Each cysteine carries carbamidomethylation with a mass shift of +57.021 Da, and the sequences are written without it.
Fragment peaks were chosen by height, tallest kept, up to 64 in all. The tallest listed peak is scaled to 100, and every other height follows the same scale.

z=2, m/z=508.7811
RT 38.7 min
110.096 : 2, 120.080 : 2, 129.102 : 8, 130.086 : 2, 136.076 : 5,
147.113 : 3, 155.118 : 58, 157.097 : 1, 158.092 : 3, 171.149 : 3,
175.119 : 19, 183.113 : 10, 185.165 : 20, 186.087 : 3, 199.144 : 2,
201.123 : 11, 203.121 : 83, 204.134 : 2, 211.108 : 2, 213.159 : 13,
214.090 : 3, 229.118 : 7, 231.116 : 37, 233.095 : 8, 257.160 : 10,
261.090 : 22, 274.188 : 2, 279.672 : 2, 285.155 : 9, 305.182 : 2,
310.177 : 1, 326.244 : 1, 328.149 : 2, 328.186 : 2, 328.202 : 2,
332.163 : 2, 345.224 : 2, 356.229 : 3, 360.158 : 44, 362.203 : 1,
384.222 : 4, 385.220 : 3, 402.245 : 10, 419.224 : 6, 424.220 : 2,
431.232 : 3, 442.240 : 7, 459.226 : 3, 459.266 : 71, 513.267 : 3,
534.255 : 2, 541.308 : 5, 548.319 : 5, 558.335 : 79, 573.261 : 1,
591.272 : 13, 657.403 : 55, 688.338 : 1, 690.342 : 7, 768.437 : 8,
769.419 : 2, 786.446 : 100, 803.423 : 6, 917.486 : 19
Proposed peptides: {"VMEVVGGAVR": "99%"}
Mods: none | Molecular formula: C43H77N13O13S | Theoretical neutral mass: 1015.5485 Da | Precursor mass error: -0.8 ppm | Share of listed intensity explained: 78% | Bond coverage: 9 of 9 | Protein's organism: Homo sapiens
Annotation: {"175.119": "y1", "274.188": "y2", "345.224": "y3", "402.245": "y4", "459.266": "y5", "558.335": "y6", "279.672": "y6^2", "657.403": "y7", "786.446": "y8", "917.486": "y9", "231.116": "b2", "360.158": "b3", "459.226": "b4", "158.092": "y1-NH3", "257.160": "y2-NH3", "385.220": "y4-NH3", "442.240": "y5-NH3", "541.308": "y6-NH3", "768.437": "y8-H2O", "769.419": "y8-NH3", "203.121": "a2", "332.163": "a3", "431.232": "a4", "129.102": "VG-CO internal", "157.097": "VG internal", "171.149": "VV-CO internal", "186.087": "GGA internal", "199.144": "VV internal", "201.123": "EV-CO internal", "211.108": "EV-H2O internal", "229.118": "EV internal", "233.095": "ME-CO internal", "261.090": "ME internal", "285.155": "VGGA internal", "310.177": "EVV-H2O internal", "328.186": "EVV internal"}

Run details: organism=Homo sapiens. The sample: clinical group: histologically normal; time: adult; material: testis; extract: basic reversed-phase peptide fractionation; method: basic reversed-phase fractionation, LTQ Orbitrap Elite; fraction: 13. The peptides come from proteins digested with trypsin. Precursors were fragmented using HCD.